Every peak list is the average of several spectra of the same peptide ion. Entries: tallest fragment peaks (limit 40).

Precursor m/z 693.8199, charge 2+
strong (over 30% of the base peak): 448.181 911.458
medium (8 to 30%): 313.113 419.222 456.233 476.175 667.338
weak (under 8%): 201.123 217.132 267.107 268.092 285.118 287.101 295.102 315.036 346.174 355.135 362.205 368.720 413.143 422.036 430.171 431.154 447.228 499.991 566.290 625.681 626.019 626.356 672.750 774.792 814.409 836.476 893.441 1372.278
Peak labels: 285.118 -> a4, 295.102 -> b4-H2O, 313.113 -> b4, 346.174 -> internal PFT, 362.205 -> y4, 419.222 -> y5, 447.228 -> y9-H2O 2+, 448.181 -> a5, 456.233 -> y9 2+, 476.175 -> b5, 566.290 -> y6, 667.338 -> y7, 814.409 -> y8, 893.441 -> y9-H2O, 911.458 -> y9
Candidate sequences: {"Q(-17.03)GSGYPFTFGGGTK": "99%"}
Mods: cyclisation to pyroglutamate on Q1
Chemical formula: C64H87N15O20
Theoretical neutral mass: 1385.6252 Da

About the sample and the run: The data were collected using HCD fragmentation.